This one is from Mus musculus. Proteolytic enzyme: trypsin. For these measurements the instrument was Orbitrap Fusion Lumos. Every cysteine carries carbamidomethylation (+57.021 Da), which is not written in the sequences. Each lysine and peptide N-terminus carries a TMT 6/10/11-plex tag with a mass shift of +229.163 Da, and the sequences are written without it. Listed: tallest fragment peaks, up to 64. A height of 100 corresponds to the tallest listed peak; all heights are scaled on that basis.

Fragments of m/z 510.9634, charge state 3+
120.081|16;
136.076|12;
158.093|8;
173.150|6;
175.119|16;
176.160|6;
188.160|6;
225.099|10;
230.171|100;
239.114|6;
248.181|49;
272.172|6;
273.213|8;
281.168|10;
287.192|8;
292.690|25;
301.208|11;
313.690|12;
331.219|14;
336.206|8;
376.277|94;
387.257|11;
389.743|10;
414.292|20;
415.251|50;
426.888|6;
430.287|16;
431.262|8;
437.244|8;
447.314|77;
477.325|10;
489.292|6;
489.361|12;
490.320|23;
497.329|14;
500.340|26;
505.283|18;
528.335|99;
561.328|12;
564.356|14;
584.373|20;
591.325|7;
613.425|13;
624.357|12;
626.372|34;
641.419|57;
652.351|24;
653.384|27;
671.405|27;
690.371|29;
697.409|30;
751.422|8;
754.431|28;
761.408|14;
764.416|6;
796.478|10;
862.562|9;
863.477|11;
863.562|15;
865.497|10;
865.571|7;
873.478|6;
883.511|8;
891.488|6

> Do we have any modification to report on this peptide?
Yes. Present: oxidation on M3.

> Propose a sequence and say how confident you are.
ALM(+15.99)EAVSHAK
Est. probability: 0.99

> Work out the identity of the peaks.
230.171 is tag ion, 273.213 is a1, 292.690 is y3++, 301.208 is b1, 336.206 is y4++, 376.277 is y1, 414.292 is b2, 430.287 is y2-NH3, 447.314 is y2, 497.329 is b3-CH4SO, 505.283 is prec-NH3+++, 561.328 is b3, 584.373 is y3, 626.372 is b4-CH4SO, 671.405 is y4, 690.371 is b4, 697.409 is b5-CH4SO, 761.408 is b5, 796.478 is b6-CH4SO, 883.511 is b7-CH4SO

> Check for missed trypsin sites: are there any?
Zero.

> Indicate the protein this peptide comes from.
Brefeldin A-inhibited guanine nucleotide-exchange protein 2 (Arfgef2, A2A5R2), residues 876 to 885.

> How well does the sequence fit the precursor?
Compared with the calculated m/z (510.9620), the error amounts to +2.8 ppm.

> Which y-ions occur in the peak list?
y1, y2, y3 and y4.